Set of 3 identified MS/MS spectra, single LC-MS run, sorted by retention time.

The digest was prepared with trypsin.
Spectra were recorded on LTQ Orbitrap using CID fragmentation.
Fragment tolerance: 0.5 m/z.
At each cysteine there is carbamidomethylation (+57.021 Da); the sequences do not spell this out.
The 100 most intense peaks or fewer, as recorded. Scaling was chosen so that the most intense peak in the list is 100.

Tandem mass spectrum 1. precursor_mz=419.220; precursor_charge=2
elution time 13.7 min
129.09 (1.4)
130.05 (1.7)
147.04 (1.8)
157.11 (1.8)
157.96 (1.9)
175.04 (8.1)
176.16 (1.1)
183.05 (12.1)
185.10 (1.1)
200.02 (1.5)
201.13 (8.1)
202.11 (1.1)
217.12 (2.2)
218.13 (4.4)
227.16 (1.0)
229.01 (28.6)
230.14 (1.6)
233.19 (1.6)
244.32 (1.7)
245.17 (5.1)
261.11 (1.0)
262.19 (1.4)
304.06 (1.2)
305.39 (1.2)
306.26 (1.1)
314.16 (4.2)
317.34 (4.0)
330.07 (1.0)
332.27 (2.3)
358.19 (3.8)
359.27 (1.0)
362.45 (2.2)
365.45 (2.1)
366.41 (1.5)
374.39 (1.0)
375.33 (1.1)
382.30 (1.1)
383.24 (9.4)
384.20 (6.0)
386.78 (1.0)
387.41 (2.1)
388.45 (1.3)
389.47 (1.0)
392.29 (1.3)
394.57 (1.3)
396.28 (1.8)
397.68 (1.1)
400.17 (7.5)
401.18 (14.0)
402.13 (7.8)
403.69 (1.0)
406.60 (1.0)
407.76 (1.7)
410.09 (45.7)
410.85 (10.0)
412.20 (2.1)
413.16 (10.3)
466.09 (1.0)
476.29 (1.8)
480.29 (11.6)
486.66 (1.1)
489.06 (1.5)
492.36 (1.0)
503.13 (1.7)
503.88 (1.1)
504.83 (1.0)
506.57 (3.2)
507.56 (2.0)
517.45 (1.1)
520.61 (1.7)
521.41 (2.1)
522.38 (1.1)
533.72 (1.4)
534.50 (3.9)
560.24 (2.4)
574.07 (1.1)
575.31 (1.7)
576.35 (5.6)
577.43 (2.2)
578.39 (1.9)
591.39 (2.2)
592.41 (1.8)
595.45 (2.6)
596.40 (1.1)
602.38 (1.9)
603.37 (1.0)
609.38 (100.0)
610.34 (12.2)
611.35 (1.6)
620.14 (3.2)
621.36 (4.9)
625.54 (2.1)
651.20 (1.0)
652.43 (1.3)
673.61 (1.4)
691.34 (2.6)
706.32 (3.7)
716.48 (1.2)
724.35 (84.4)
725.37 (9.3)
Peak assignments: 218.13 y2, 317.34 y3, 480.29 y4, 609.38 y5, 724.35 y6, 229.01 b2, 358.19 b3, 691.34 b6, 591.39 y5-H2O, 706.32 y6-H2O, 201.13 a2 or y2-NH3, 410.09 precursor-H2O++, 359.27 b3 iso1, 610.34 y5 iso1, 725.37 y6 iso1
Possible identities:
1. IDEYVAK | 99%
PTMs: none; Share of listed intensity explained: 60%; Bond coverage: 6 of 6; Order not fixed by the main ion series: none

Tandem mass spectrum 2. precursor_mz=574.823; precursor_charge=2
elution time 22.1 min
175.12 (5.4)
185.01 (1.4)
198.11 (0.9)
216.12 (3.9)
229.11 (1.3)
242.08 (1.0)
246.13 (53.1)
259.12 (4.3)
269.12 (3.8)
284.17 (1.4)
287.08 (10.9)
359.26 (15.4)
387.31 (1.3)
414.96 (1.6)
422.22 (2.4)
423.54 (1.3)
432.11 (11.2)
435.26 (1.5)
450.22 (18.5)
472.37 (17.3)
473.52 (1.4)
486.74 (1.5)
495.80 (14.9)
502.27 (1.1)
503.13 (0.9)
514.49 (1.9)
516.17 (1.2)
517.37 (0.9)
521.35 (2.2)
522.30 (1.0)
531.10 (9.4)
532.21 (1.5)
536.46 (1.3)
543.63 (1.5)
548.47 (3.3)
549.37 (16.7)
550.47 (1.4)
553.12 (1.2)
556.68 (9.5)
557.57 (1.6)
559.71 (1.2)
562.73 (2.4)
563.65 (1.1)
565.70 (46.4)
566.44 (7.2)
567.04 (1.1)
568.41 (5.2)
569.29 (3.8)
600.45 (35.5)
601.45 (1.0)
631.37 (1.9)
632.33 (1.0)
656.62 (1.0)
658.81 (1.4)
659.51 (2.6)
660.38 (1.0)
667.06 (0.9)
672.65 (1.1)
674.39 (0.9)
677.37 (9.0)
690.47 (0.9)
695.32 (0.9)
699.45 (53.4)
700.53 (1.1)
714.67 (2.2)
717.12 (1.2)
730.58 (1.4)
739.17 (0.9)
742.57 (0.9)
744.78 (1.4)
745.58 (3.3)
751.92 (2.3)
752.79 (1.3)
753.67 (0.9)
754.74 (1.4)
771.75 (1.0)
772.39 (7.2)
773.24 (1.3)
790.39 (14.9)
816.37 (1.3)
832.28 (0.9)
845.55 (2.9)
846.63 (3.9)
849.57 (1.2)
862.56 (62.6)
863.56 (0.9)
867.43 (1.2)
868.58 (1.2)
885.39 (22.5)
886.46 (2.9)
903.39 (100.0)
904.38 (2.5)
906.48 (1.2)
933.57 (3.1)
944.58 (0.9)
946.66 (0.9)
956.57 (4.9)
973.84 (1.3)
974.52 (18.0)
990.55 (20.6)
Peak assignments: 175.12 y1, 246.13 y2, 359.26 y3, 472.37 y4, 600.45 y5, 699.45 y6, 862.56 y7, 933.57 y8, 990.55 y9, 495.80 y9++, 216.12 b3, 287.08 b4, 450.22 b5, 549.37 b6, 677.37 b7, 790.39 b8, 903.39 b9, 974.52 b10, 845.55 y7-NH3, 269.12 b4-H2O, 772.39 b8-H2O, 885.39 b9-H2O, 956.57 b10-H2O, 259.12 a4, 422.22 a5, 521.35 a6, 432.11 b5-H2O or y7++, 565.70 precursor-H2O++, 473.52 y4 iso1, 550.47 b6 iso1, 601.45 y5 iso1, 700.53 y6 iso1, 773.24 b8-H2O iso1, 863.56 y7 iso1, 904.38 b9 iso1
Possible identities:
1. SAGAYVQILAR | 99%
PTMs: none; Share of listed intensity explained: 83%; Bond coverage: 9 of 10; Order not fixed by the main ion series: S1-A2

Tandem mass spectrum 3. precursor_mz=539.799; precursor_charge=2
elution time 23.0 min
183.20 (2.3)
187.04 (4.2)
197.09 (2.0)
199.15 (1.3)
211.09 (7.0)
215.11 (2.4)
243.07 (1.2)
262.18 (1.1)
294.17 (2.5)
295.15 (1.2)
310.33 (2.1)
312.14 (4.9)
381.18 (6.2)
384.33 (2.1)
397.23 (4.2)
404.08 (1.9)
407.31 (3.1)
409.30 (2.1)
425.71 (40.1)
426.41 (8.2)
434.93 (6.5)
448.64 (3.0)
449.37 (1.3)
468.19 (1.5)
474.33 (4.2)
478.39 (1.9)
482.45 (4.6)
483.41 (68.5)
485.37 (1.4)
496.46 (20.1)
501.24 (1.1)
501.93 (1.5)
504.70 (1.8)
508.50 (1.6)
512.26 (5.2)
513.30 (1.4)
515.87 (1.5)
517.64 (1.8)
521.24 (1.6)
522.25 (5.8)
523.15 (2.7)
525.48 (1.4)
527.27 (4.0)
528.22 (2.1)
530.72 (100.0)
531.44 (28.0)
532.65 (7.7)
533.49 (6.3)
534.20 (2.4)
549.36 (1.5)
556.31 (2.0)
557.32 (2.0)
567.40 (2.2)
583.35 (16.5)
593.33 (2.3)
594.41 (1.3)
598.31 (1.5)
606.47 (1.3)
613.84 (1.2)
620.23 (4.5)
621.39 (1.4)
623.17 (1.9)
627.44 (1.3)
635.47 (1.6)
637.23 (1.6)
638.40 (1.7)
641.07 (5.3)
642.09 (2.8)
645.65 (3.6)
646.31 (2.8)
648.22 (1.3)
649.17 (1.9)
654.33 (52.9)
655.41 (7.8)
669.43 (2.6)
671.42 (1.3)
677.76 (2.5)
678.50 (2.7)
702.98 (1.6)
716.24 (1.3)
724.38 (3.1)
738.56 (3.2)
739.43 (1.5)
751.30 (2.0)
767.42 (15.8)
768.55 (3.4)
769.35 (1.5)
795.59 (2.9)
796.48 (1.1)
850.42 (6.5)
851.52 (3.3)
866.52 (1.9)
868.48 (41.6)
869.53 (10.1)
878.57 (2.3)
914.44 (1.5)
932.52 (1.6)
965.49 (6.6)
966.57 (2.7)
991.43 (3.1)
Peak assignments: 310.33 y2, 381.18 y3, 512.26 y4, 583.35 y5, 654.33 y6, 767.42 y7, 868.48 y8, 965.49 y9, 483.41 y9++, 211.09 b2, 312.14 b3, 496.46 b5, 567.40 b6, 850.42 y8-H2O, 425.71 y8-H2O++, 294.17 b3-H2O, 407.31 b4-H2O, 183.20 a2, 397.23 a4, 530.72 precursor-H2O++, 513.30 y4 iso1, 655.41 y6 iso1, 768.55 y7 iso1, 869.53 y8 iso1, 966.57 y9 iso1
Possible identities:
1. LPTIAAMAYK | 99%
PTMs: none; Share of listed intensity explained: 67%; Bond coverage: 8 of 9; Order not fixed by the main ion series: Y9-K10